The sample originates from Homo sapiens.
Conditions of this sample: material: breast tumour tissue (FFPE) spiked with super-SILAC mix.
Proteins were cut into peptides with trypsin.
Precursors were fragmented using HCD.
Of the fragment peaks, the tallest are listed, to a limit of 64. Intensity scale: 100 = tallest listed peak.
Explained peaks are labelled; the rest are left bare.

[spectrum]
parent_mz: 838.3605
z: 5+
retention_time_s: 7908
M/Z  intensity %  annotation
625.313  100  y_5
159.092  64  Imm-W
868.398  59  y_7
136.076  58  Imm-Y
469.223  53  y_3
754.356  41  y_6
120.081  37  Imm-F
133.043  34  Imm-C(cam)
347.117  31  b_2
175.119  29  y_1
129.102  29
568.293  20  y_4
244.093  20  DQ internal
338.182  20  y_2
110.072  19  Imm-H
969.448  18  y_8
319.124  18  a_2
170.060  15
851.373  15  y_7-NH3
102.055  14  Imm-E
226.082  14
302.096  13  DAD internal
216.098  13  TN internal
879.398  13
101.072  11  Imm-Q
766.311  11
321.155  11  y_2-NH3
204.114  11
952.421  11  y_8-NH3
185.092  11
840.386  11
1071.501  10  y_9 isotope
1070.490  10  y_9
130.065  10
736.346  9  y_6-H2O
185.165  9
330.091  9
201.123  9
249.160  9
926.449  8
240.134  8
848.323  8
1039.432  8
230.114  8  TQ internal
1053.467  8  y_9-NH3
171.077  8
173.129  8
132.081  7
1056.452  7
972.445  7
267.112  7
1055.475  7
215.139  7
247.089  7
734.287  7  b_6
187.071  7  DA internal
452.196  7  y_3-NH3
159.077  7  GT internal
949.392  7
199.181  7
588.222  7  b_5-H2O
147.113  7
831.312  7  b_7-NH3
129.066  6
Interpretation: WC(cam)GTTQNYDADQKFGFC(cam)PMAAHEEIC(cam)TTNEGVMYR
Confidence: fairly high
Other contenders: none
PTMs: carbamidomethylation on C2, carbamidomethylation on C17 and carbamidomethylation on C26; Molecular formula: C178H259N49O59S5; Monoisotopic mass: 4186.7376 Da; Mass error: +6.8 ppm; Bond coverage: 11 of 34; Order taken from the database: W1-C2, G3-Q6, N7-C26